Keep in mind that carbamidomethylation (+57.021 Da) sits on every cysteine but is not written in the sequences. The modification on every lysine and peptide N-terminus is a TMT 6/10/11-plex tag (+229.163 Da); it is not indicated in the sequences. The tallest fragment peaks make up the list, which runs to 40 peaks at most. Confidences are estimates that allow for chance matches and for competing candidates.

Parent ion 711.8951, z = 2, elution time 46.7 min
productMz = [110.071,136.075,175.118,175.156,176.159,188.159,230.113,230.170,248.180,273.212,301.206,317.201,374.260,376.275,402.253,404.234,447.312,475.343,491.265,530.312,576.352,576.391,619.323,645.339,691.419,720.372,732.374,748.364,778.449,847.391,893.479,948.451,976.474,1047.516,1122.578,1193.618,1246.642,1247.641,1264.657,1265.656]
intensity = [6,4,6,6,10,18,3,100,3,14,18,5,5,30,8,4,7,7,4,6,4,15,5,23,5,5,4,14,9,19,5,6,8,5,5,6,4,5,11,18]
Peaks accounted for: 376.28 y1 +K, 475.34 y2 +V, 576.39 y3 +T, 691.42 y4 +D, 778.45 y5 +S, 893.48 y6 +D, 1122.58 y8 +TQ, 301.21 b1 +A, 402.25 b2 +T, 530.31 b3 +Q, 645.34 b4 +D, 732.37 b5 +S, 847.39 b6 +D, 948.45 b7 +T, 1047.52 b8 +V, 273.21 a1, 374.26 a2, 230.11 TQ internal, 230.17 intact tag
Peptide: ATQDSDTVK (secure, 99%)
Molecular formula: C54[13C]8H105N13[15N]2O22
Monoisotopic mass: 1421.7768 Da
Mass error: -0.8 ppm
Backbone bonds with an ion: 8 of 8
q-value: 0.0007
Source protein: Torsin-1A-interacting protein 1 (TOR1AIP1, Q5JTV8)
Protein positions: 450-458

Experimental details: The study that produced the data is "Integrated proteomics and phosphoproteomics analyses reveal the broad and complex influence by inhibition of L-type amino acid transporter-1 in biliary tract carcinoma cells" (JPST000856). Sample species: Homo sapiens. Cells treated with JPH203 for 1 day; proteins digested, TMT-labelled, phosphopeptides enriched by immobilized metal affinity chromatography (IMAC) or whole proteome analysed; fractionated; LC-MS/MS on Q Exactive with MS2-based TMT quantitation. The sample: strain: KKU-100; material: biliary tract cancer cells; extract: whole proteome. Digestion protease: trypsin. The measurements were made on Q Exactive.